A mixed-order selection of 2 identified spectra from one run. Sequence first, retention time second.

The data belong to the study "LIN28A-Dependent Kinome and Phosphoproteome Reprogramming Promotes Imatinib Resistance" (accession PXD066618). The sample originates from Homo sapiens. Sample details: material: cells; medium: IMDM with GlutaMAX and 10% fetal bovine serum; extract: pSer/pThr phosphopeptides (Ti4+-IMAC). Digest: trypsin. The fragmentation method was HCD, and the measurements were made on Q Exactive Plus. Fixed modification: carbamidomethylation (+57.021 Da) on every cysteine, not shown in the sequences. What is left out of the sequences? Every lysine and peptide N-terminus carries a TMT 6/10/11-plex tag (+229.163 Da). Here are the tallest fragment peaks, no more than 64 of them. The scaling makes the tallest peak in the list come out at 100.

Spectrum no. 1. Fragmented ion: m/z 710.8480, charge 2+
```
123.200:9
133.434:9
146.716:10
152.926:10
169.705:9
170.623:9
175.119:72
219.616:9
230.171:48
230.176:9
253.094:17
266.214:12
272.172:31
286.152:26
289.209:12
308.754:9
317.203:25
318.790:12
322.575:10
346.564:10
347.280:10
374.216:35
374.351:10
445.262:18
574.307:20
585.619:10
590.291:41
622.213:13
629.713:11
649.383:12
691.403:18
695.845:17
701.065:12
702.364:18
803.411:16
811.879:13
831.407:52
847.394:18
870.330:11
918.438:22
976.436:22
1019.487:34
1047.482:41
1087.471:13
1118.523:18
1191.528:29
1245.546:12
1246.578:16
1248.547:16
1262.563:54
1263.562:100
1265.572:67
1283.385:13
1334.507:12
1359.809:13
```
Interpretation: SQEQESEAQR
Certainty: firm
Annotation:
175.119	y1
831.407	b5
230.171	whole tag
1047.482	b7
590.291	y5
374.216	y3
1019.487	a7
286.152	y2-NH3
317.203	b1
918.438	b6
976.436	y8
574.307	b3
702.364	b4
847.394	y7
445.262	b2
1118.523	b8
803.411	a5
1246.578	b9
1087.471	y9-NH3
289.209	a1
Eluted at 24.0 min

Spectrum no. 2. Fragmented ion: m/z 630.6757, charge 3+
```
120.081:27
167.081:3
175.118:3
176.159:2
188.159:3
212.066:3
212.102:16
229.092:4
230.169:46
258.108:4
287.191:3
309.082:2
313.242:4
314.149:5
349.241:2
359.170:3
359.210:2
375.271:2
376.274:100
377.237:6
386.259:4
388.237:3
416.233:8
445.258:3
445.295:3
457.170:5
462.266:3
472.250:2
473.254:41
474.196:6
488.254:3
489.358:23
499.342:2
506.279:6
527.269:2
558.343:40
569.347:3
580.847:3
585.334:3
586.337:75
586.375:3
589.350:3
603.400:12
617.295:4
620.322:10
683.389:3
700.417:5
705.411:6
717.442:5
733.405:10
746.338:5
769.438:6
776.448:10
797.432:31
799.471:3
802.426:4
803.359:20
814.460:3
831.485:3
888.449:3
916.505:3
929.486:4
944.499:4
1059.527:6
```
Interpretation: GEGLPNFDNNNIK
Certainty: firm
Annotation:
376.274	y1
586.337	b4
230.169	whole tag
473.254	b3
558.343	a4
797.432	b6
120.081	imm(F)
489.358	y2
212.102	internal PN
603.400	y3
416.233	b2
474.196	internal PNFD
769.438	a6
1059.527	b8
700.417	y4-NH3
717.442	y4
944.499	b7
929.486	y6-NH3
229.092	internal NN
831.485	y5
814.460	y5-NH3
586.375	y3-NH3
683.389	b5
287.191	b1
916.505	a7
445.258	a3
359.170	internal PNF
388.237	a2
472.250	internal LPNF
Eluted at 91.1 min